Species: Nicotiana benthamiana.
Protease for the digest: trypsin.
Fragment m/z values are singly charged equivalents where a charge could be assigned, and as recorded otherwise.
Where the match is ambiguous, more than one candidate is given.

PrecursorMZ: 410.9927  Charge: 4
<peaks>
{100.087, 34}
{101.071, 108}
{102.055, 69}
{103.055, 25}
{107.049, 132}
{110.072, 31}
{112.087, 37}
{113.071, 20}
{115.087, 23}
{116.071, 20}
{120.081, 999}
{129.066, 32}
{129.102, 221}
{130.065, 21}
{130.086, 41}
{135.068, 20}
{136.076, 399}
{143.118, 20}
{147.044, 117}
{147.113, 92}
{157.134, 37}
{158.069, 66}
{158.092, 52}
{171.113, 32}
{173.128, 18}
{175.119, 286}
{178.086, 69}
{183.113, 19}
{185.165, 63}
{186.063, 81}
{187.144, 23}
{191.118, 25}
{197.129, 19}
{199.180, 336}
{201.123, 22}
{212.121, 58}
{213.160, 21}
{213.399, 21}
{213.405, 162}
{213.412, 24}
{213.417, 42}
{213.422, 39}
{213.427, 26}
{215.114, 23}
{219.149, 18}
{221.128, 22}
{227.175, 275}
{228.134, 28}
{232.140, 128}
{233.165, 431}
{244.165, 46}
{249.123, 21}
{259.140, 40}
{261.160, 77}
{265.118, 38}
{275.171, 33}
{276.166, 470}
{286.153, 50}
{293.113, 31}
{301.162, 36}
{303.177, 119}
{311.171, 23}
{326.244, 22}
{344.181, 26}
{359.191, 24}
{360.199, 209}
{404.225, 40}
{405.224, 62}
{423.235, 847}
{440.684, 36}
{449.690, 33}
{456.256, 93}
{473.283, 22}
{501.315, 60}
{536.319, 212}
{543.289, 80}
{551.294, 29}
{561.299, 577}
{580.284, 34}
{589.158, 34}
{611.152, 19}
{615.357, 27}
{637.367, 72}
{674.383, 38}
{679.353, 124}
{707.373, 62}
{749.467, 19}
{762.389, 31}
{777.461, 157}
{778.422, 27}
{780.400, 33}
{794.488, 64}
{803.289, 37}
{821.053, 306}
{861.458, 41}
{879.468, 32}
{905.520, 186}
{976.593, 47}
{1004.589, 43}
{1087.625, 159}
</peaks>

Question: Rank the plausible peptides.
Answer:
#1 LLVKEGHQVTLFTR, near certain

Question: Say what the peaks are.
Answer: Q immonium at 101.071; E immonium at 102.055; H immonium at 110.072; R-NH3 immonium at 112.087; F immonium at 120.081; y1-NH3 at 158.092; int VT-CO at 173.128; y1 at 175.119; int VT-H2O at 183.113; int LV-CO at 185.165; a2 at 199.180; int VT at 201.123; y3++ at 212.121; int LV at 213.160; int FT-CO at 221.128; b2 at 227.175; int QV at 228.134; int LF-CO at 233.165; int FT at 249.123; y2-NH3 at 259.140; int LF at 261.160; y2 at 276.166; b3 at 326.244; y3-H2O at 405.224; y3 at 423.235; y4 at 536.319; y5 at 637.367; a7 at 749.467; b7 at 777.461; b8 at 905.520; a9 at 976.593; b9 at 1004.589; b10-H2O at 1087.625

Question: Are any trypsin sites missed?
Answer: The missed-cleavage count is 1, with no cut after K4.

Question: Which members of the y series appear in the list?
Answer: y1, y2, y3, y4 and y5.